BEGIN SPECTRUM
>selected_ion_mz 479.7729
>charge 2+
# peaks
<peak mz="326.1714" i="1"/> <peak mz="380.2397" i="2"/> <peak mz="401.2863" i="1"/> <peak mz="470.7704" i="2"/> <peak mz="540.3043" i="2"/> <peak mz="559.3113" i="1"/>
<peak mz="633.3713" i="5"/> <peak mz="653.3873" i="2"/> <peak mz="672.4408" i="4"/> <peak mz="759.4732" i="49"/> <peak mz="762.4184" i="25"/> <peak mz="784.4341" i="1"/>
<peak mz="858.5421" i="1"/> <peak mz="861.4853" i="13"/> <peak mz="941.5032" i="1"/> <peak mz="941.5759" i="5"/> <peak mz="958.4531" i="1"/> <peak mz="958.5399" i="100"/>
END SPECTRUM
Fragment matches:
633.3713,y4
762.4184,y5
861.4853,y6
326.1714,b3
540.3043,b4
653.3873,b5
784.4341,b6
470.7704,p-18^2
958.5399,p
Candidate peptides:
- PVEK[hydroxyisobutyryl]LMR (prob. 90%)
Mods: hydroxyisobutyrylation on K4
Chemical formula: C42H75N11O12S
Calculated mass: 957.5317 Da
Precursor error: -0.5 ppm
Backbone bonds with an ion: 6 of 6
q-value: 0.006
Taxon: Mus musculus
Specificity: one end was not made by the enzyme
Residues whose order the peaks leave open: none

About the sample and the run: The sample analysed here came from Mus musculus. Sample details: material: kidney. The peptides result from digestion with trypsin. The mass spectrometer used for acquisition was timsTOF Pro. These are deconvoluted peaks, so an ion of higher charge, the precursor included, can appear at its 1+ m/z.